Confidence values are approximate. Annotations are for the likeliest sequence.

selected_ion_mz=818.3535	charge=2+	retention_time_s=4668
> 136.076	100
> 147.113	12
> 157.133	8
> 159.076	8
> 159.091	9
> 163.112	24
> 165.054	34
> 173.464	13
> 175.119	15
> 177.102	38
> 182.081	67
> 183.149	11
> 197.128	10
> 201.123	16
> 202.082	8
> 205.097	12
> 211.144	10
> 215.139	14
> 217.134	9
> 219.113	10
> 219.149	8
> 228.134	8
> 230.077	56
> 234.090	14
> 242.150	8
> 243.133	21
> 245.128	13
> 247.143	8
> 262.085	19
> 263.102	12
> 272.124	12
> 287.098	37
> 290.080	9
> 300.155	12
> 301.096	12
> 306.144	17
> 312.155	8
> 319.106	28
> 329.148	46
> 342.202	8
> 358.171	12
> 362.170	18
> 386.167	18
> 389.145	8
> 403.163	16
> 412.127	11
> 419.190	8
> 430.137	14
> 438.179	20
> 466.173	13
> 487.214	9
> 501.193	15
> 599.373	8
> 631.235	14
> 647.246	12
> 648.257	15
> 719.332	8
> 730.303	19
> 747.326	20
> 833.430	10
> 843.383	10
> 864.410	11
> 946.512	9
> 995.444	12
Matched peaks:
- 136.076: immonium Y
- 159.076: TG internal
- 177.102: GF-CO internal
- 182.081: y1+
- 202.082: a2+
- 205.097: GF internal
- 215.139: LE-CO internal
- 219.149: FV-CO internal
- 230.077: b2+
- 234.090: C[Carbamidomethyl]T-CO internal
- 243.133: LE internal
- 247.143: FV internal
- 262.085: C[Carbamidomethyl]T internal
- 263.102: DF internal
- 272.124: DGV internal
- 287.098: b3+
- 290.080: EC[Carbamidomethyl] internal
- 301.096: C[Carbamidomethyl]TG-H2O internal
- 306.144: TGF internal
- 319.106: C[Carbamidomethyl]TG internal
- 329.148: y2+
- 342.202: VLE internal
- 358.171: a4+
- 362.170: VDF internal
- 386.167: b4+
- 403.163: LEC[Carbamidomethyl] internal
- 419.190: GVDF internal
- 466.173: C[Carbamidomethyl]TGF internal
- 487.214: y4+
- 501.193: b5+
- 631.235: b6-NH3+
- 647.246: y5+
- 648.257: b6+
- 719.332: a7+
- 730.303: b7-NH3+
- 747.326: b7+
- 843.383: b8-NH3+
Proposed peptides: {"NDGVDFVLEC[Carbamidomethyl]TGFY": "99%"}
Mods: carbamidomethylation on C10
Intensity explained: 70%
Backbone bonds with an ion: 10 of 13
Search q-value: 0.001
Observed mass: 1634.692 Da
Order not fixed by the main ion series: N1-D2, L8-E9, T11-G12

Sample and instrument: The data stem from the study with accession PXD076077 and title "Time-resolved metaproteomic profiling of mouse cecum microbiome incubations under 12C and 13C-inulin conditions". Cecal microbial cells incubated anaerobically at 37 °C in 10-fold diluted Gifu medium with 4 g/l inulin or U-13C-inulin; proteins trypsin-digested; label-free DDA LC-MS/MS on Orbitrap Fusion. Proteins were digested with trypsin. These are HCD spectra acquired on Orbitrap Fusion.